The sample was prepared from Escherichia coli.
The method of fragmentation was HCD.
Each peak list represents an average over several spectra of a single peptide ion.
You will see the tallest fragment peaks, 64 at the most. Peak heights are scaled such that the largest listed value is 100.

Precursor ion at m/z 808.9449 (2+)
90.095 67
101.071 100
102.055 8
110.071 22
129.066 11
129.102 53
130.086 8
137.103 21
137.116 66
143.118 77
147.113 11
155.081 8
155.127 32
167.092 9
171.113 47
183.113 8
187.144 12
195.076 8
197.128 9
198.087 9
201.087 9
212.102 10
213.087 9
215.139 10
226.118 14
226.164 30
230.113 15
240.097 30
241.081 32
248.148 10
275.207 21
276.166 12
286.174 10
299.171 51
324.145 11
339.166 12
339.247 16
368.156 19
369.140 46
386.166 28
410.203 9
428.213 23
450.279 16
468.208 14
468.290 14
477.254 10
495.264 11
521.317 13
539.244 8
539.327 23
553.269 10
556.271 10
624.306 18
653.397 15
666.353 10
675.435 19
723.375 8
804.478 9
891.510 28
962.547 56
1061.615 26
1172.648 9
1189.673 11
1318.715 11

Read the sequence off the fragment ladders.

Precursor neutral mass is 1615.875 Da (m/z 808.9449, charge state 2+).

Beginning at water plus a proton (19.018), read the y ions from the C-terminus:
y1 155.127: +136.109 = K(+8.01)
y2 226.164: +71.037 = A
y3 339.247: +113.083 = L/I
y4 468.290: +129.043 = E
y5 539.327: +71.037 = A
y6 675.435: +136.108 = K(+8.01)
y7 804.478: +129.043 = E
y8 891.510: +87.032 = S
y9 962.547: +71.037 = A
y10 1061.615: +99.068 = V
y11 1189.673: +128.058 = Q
y12 1318.715: +129.042 = E
Subtract the last y ion from the whole peptide (MH+): 298.17 = unidentified residues

Reading from the N-terminal end, the b series starts at a proton (1.007):
b2 171.113: +170.106 = a gap (could be A + V, or G + L/I, in either order)
b3 299.171: +128.058 = Q
b4 428.213: +129.042 = E
b5 556.271: +128.058 = Q

Combined: <gap 170.106>QEQVASEK[Label:13C(6)15N(2)]AELAK[Label:13C(6)15N(2)]. These steps give only the mass of each gap. L is written for L/I.

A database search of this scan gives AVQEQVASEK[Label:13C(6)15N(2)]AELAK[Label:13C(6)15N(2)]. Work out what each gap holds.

170.106 Da is AV, whose residues add up to 170.106.
Its calculated mass is 1615.875 Da, and the precursor gives 1615.875.

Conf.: 0.99
Peak labels: imm(Q) (101.071); a2 (143.118); y1-18 (137.116); y9 (962.547); b3 (299.171); b2 (171.113); y1 (155.127); y2 (226.164); y8 (891.510); internal QEQ (386.166); y10 (1061.615); y5 (539.327); b4 (428.213); y6 (675.435); internal QEQ-18 (368.156); y3 (339.247); y4-18 (450.279); y4 (468.290); y5-18 (521.317); y11 (1189.673); y12 (1318.715); b5 (556.271); internal AE (201.087); y11-17 (1172.648); b4-18 (410.203); y7 (804.478); b14-17^2 (723.375); b5-17 (539.244); imm(E) (102.055)